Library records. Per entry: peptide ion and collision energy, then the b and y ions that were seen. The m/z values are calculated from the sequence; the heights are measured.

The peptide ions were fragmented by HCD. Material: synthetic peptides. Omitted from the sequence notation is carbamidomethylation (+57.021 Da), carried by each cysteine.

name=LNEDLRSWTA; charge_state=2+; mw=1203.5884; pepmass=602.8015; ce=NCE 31
	191.103;39% <y2>
	228.134;47% <b2>
	357.177;7% <b3>
	377.182;2% <y3>
	414.714;1% <b7(2+)>
	464.214;1% <y4>
	472.204;5% <b4>
	507.754;1% <b8(2+)>
	558.278;3% <b9(2+)>
	585.288;2% <b5>
	620.315;22% <y5>
	733.399;64% <y6>
	741.389;10% <b6>
	828.421;11% <b7>
	848.426;56% <y7>
	977.469;100% <y8>
	1014.500;28% <b8>
	1091.512;59% <y9>
	1115.548;3% <b9>
$$$$

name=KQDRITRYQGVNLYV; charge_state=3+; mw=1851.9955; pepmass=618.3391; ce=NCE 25
	118.086;13% <y1>
	281.150;18% <y2>
	372.188;1% <b3>
	394.234;1% <y3>
	508.277;1% <y4>
	595.325;1% <b9(2+)>
	673.370;3% <b11(2+)>
	730.392;31% <b12(2+)>
	786.934;100% <b13(2+)>
	862.958;1% <y14(2+)>
	868.466;38% <b14(2+)>
$$$$

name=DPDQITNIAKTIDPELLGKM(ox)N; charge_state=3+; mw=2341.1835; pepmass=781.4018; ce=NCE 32
	133.061;57% <y1>
	213.087;52% <b2>
	280.096;42% <y2>
	328.114;41% <b3>
	408.191;19% <y3>
	456.173;77% <b4>
	459.242;29% <y8(2+)>
	465.213;88% <y4>
	569.257;45% <b5>
	578.297;47% <y5>
	599.309;26% <b11(2+)>
	670.304;16% <b6>
	691.381;50% <y6>
	723.387;19% <y13(2+)>
	887.474;21% <y16(2+)>
	897.431;44% <b8>
	917.476;100% <y8>
	944.016;16% <y17(2+)>
	1032.503;29% <y9>
	1197.611;23% <b11>
$$$$

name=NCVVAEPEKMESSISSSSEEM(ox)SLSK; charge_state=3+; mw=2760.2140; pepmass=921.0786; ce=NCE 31
	147.113;17% <y1>
	234.145;23% <y2>
	275.081;100% <b2>
	347.229;9% <y3>
	374.149;87% <b3>
	434.261;14% <y4>
	473.218;25% <b4>
	544.255;13% <b5>
	581.296;11% <y5>
	644.289;10% <b11(2+)>
	673.297;18% <b6>
	687.805;10% <b12(2+)>
	710.339;15% <y6>
	839.382;15% <y7>
	926.414;33% <y8>
	931.922;12% <y17(2+)>
	1013.446;40% <y9>
	1044.969;31% <y19(2+)>
	1100.478;32% <y10>
	1109.490;10% <y20(2+)>
	1145.009;18% <y21(2+)>
	1187.510;77% <y11>
	1194.543;16% <y22(2+)>
	1244.078;12% <y23(2+)>
	1300.594;13% <y12>
$$$$

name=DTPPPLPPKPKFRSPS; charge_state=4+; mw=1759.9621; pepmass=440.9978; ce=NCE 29
	106.050;29% <y1>
	203.103;3% <y2>
	217.082;18% <b2>
	290.135;1% <y3>
	380.889;13% <y10(3+)>
	409.730;17% <y7(2+)>
	411.187;7% <b4>
	450.935;7% <y12(3+)>
	473.777;5% <y8(2+)>
	483.286;84% <y13(3+)>
	508.240;5% <b5>
	515.636;49% <y14(3+)>
	520.296;2% <b14(3+)>
	522.303;27% <y9(2+)>
	570.830;100% <y10(2+)>
	593.304;4% <y5>
	621.324;1% <b6>
	627.372;3% <y11(2+)>
	675.898;28% <y12(2+)>
	721.399;2% <y6>
	724.425;16% <y13(2+)>
	818.452;15% <y7>
$$$$

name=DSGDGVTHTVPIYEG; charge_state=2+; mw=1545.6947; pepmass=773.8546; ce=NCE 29
	203.066;7% <b2>
	205.082;26% <y2>
	260.088;2% <b3>
	368.145;58% <y3>
	375.115;4% <b4>
	432.136;3% <b5>
	435.683;3% <b9(2+)>
	481.229;2% <y4>
	485.217;7% <b10(2+)>
	531.205;3% <b6>
	533.744;31% <b11(2+)>
	578.282;63% <y5>
	590.286;5% <b12(2+)>
	632.252;3% <b7>
	671.817;5% <b13(2+)>
	736.339;2% <b14(2+)>
	769.311;13% <b8>
	870.359;38% <b9>
	915.457;1% <y8>
	969.427;100% <b10>
	1016.505;3% <y9>
	1066.480;9% <b11>
	1172.595;2% <y11>
	1179.564;85% <b12>
	1342.627;22% <b13>
	1344.643;1% <y13>
$$$$

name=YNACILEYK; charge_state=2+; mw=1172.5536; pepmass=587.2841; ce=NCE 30
	147.113;14% <y1>
	278.114;66% <b2>
	310.176;47% <y2>
	349.151;34% <b3>
	413.212;3% <y6(2+)>
	439.219;23% <y3>
	448.731;2% <y7(2+)>
	505.752;1% <y8(2+)>
	509.181;4% <b4>
	552.303;42% <y4>
	622.265;2% <b5>
	665.387;39% <y5>
	825.417;42% <y6>
	864.392;2% <b7>
	896.455;100% <y7>
	1010.498;39% <y8>
$$$$

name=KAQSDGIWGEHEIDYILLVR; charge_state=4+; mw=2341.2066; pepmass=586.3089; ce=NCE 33
	110.071;4% <imm. H>
	175.119;16% <y1>
	194.139;1% <y3(2+)>
	200.139;2% <b2>
	250.681;6% <y4(2+)>
	274.187;20% <y2>
	307.223;1% <y5(2+)>
	328.198;3% <b3>
	387.271;51% <y3>
	415.230;1% <b4>
	500.355;100% <y4>
	530.257;6% <b5>
	587.278;11% <b6>
	605.286;7% <b11(2+)>
	613.440;10% <y5>
	635.861;3% <y10(2+)>
	669.807;18% <b12(2+)>
	700.362;11% <b7>
	726.349;7% <b13(2+)>
	728.893;5% <y12(2+)>
	776.503;3% <y6>
	783.863;78% <b14(2+)>
	821.933;11% <y13(2+)>
	865.394;29% <b15(2+)>
	886.442;2% <b8>
	891.530;2% <y7>
	921.936;7% <b16(2+)>
	943.463;1% <b9>
	1004.614;3% <y8>
	1072.506;3% <b10>
	1133.656;2% <y9>
$$$$

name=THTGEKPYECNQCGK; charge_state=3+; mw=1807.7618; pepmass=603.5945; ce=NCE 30
	147.113;3% <y1>
	204.134;7% <y2>
	239.114;87% <b2>
	340.162;13% <b3>
	364.165;10% <y3>
	526.226;4% <b5>
	578.232;14% <y9(2+)>
	606.266;7% <y5>
	642.279;12% <y10(2+)>
	654.321;5% <b6>
	735.311;25% <y12(2+)>
	766.297;15% <y6>
	785.835;100% <y13(2+)>
	895.340;10% <y7>
	1058.403;8% <y8>
	1155.456;36% <y9>
$$$$

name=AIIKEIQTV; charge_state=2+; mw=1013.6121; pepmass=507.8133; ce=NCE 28
	118.086;29% <y1>
	185.128;63% <b2>
	219.134;100% <y2>
	298.213;10% <b3>
	334.721;1% <b6(2+)>
	347.193;6% <y3>
	398.750;11% <b7(2+)>
	415.753;1% <y7(2+)>
	426.307;2% <b4>
	449.274;10% <b8(2+)>
	460.277;1% <y4>
	555.350;22% <b5>
	589.319;1% <y5>
	668.434;38% <b6>
	717.414;15% <y6>
	796.493;46% <b7>
	830.498;40% <y7>
	897.540;12% <b8>
	943.582;1% <y8>
$$$$

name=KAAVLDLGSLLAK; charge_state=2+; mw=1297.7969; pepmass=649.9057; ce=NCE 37
	147.113;70% <y1>
	200.139;49% <b2>
	218.150;100% <y2>
	271.176;43% <b3>
	331.234;59% <y3>
	370.245;39% <b4>
	384.734;3% <b8(2+)>
	428.250;7% <b9(2+)>
	444.318;31% <y4>
	483.329;21% <b5>
	531.350;21% <y5>
	541.334;4% <b11(2+)>
	588.372;54% <y6>
	598.356;33% <b6>
	701.456;69% <y7>
	711.440;15% <b7>
	768.461;16% <b8>
	816.483;64% <y8>
	855.493;54% <b9>
	929.567;87% <y9>
	968.578;41% <b10>
	1028.635;27% <y10>
	1081.662;14% <b11>
	1099.672;45% <y11>
	1152.699;3% <b12>
	1170.709;28% <y12>
$$$$

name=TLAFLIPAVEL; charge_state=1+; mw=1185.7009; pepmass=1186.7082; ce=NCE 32
	215.139;17% <b2>
	286.176;37% <b3>
	360.213;7% <y3>
	433.245;39% <b4>
	528.303;100% <y5>
	546.329;33% <b5>
	641.387;10% <y6>
	659.413;8% <b6>
$$$$